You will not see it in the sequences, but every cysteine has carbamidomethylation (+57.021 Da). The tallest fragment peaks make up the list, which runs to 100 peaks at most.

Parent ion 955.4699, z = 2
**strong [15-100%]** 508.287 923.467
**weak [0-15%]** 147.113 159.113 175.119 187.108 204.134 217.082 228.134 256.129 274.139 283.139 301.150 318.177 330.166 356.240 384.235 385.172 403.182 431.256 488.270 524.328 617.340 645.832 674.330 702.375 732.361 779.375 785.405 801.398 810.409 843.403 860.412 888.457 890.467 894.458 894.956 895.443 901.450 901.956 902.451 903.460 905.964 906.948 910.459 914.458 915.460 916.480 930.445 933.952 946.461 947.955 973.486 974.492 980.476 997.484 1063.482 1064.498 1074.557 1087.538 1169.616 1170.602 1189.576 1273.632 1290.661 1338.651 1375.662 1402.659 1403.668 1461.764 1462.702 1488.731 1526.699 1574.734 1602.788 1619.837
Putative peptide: VQRPCTSTPM[+15.9949]IDSFVR (prob. 0.90)
PTMs: oxidation on M10 | Explained intensity: 52% | Precursor neutral mass: 1908.925 Da | Stretches of unproven order: V1-Q2, P4-T8, P9-D12, S13-V15
Fragment annotation: y1 (175.119), b2 (228.134), a3 (356.240), b3 (384.235), y4 (508.287), a8 (902.451), a8+i (903.460), prec-CH4SO(2+) (923.467), b8 (930.445), prec-H2O(2+) (946.461), y9-NH3 (1064.498), b12-CH4SO (1338.651), y13-CH4SO (1462.702), y13 (1526.699)

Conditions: The sample under study is from Homo sapiens. Sample conditions: strain: HEK293T; material: cells; treatment: paclitaxel (mitotic arrest); time: mitosis; medium: DMEM with 10% fetal bovine serum; extract: anti-FLAG immunoprecipitation, in-gel digest. Enzyme used for proteolysis: trypsin. Setup: Q Exactive HF, HCD.